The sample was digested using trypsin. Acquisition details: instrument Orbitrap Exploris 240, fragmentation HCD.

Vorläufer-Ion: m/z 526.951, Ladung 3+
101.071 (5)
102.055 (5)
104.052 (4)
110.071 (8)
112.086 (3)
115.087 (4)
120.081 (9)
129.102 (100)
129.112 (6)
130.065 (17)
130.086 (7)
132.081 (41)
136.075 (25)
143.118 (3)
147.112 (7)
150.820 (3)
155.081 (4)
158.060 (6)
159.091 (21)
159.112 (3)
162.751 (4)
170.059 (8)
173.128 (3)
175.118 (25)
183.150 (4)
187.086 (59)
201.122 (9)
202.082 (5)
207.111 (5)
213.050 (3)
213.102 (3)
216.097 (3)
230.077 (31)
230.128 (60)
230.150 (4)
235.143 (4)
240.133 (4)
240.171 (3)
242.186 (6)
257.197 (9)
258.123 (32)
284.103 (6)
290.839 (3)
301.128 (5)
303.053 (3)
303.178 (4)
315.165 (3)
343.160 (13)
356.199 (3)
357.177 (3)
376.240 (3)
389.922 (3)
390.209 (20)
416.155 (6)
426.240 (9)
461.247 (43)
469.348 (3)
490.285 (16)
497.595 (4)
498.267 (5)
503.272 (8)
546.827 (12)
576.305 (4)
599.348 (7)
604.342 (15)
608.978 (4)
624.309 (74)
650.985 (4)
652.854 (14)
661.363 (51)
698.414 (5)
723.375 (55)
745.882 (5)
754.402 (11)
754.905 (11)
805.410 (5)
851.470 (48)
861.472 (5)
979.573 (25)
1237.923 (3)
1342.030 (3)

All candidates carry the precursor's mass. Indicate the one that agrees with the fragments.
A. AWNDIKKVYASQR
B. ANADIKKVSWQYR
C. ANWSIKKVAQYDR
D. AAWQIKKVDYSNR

Choice A (AWNDIKKVYASQR). Totals of matched b and y ions: 15 for A, 3 for B, 3 for C and 2 for D.

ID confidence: high, 99%
What each peak is: 175.118 -> y(1) +R, 303.178 -> y(2) +Q, 390.209 -> y(3) +S, 461.247 -> y(4) +A, 624.309 -> y(5) +Y, 723.375 -> y(6) +V, 851.470 -> y(7) +K, 426.240 -> y(7)^2, 979.573 -> y(8) +K, 490.285 -> y(8)^2, 546.827 -> y(9)^2 +I, 604.342 -> y(10)^2 +D, 661.363 -> y(11)^2 +N, 754.402 -> y(12)^2 +W, 503.272 -> y(12)^3, 258.123 -> b(2) +AW, 652.854 -> y(11)-NH3^2, 230.128 -> a(2), 202.082 -> int(ND-CO), 216.097 -> int(SQ), 230.077 -> int(ND), 242.186 -> int(IK), 257.197 -> int(KK), 301.128 -> int(WN), 343.160 -> int(NDI), 416.155 -> int(WND), 469.348 -> int(IKKV), 101.071 -> imm. Q, 112.086 -> imm. R-NH3, 129.112 -> imm. R, 136.075 -> imm. Y, 159.091 -> imm. W, 754.905 -> y(12)^2+i